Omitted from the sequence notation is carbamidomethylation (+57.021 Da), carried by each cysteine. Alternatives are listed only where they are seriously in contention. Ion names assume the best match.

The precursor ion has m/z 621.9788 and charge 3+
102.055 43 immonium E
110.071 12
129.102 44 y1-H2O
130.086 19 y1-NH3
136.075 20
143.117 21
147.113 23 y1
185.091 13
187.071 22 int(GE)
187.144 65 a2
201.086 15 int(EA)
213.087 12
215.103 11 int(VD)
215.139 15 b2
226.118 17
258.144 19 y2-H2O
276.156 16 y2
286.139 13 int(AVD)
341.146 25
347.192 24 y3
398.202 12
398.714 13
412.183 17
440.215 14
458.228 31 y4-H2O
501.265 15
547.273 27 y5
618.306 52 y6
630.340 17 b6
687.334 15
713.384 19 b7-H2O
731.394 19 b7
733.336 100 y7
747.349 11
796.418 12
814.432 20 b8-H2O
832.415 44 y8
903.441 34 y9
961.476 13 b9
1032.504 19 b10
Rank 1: TLKGETTTEAVDAAT[Formyl]AEK (confidence 0.85)
PTMs: formylation on T15; Molecular formula: C77H130N20O33; Error: +2.0 ppm; Intensity explained: 76%; Bonds covered: 11 of 17; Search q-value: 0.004; Taxon: Streptococcus sp.; Order not shown by the fragments: T1-L2, K3-T6, T8-E9, A14-T15

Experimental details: The sample comes from Homo sapiens. The sample: strain: MCF-7; material: cells; health: breast cancer cell line; extract: anti-Flag affinity purification. The enzyme used for digestion was trypsin. These are HCD spectra acquired on Q Exactive.